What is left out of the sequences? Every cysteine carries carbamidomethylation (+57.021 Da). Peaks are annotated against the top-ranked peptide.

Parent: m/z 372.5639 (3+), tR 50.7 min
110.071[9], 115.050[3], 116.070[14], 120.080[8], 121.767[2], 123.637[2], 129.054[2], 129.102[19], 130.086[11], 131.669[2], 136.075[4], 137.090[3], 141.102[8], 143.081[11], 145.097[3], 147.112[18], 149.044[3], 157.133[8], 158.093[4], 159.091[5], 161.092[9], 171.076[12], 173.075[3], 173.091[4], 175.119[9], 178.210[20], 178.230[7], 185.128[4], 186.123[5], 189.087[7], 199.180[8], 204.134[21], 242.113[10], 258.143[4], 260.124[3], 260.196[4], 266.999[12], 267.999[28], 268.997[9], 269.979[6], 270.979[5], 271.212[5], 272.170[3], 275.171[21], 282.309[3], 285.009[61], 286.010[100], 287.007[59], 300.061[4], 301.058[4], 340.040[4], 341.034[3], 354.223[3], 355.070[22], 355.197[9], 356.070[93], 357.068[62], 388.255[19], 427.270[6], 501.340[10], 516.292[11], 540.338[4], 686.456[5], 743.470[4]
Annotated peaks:
| m/z | ion |
|---|---|
| 147.112 | y1 |
| 204.134 | y2 |
| 275.171 | y3 |
| 388.255 | y4 |
| 501.340 | y5 |
| 743.470 | y6 |
| 189.087 | b2 |
| 260.124 | b3 |
| 129.102 | y1-H2O |
| 130.086 | y1-NH3 |
| 186.123 | y2-H2O |
| 258.143 | y3-NH3 |
| 171.076 | b2-H2O |
| 242.113 | b3-H2O |
| 355.197 | b4-H2O |
| 161.092 | a2 |
Putative peptide: STALK(gg)ILAGK
Confidence: confident, 99%
Modified residues: a diglycine remnant of ubiquitin on K5
Precursor mass error: -1.0 ppm
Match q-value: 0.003
Stretches of unproven order: S1-T2

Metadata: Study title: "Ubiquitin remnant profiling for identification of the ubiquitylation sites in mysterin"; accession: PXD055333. Sample from Homo sapiens. Recorded for this sample: strain: HEK293T; material: cells; genotype: mysterin RING finger and ATPase mutant (H4014N/K2426A/K2775A) overexpression; extract: K-ε-GG ubiquitin remnant peptide enrichment. The protease here was trypsin. Data were collected with HCD fragmentation on Orbitrap Fusion Lumos.